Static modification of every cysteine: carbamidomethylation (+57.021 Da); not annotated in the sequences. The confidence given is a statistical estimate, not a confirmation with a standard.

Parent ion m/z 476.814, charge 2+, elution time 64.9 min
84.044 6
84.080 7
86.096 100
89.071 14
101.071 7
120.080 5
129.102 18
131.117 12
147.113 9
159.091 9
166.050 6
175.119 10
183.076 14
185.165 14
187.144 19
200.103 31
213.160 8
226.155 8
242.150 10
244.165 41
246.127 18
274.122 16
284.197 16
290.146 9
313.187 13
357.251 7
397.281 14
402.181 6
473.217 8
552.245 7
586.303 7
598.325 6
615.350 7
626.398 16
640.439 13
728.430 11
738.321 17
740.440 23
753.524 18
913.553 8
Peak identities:
immonium L/I: 86.096
y2: 244.165
b2: 200.103
y1-H2O: 129.102
y7: 753.524
int(LAV): 284.197
b2-NH3: 183.076
int(LAVL): 397.281
int(VL-CO): 185.165
b3: 313.187
y6: 640.439
int(QL): 242.150
y1: 147.113
int(VL): 213.160
y2-H2O: 226.155
immonium K-NH3: 84.080
y3: 357.251
immonium Q: 101.071
immonium Q-NH3: 84.044
Likeliest peptide: AQLAVLLPK 99%
PTMs: none
Formula: C45H81N11O11
Cleavages seen: 5 of 8
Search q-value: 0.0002
Species: Toxoplasma gondii

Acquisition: Organism: Toxoplasma gondii ME49. Sample details: strain: ME49; extract: in-gel tryptic digest. Cleaved with trypsin. Instrument for these spectra: Orbitrap Eclipse.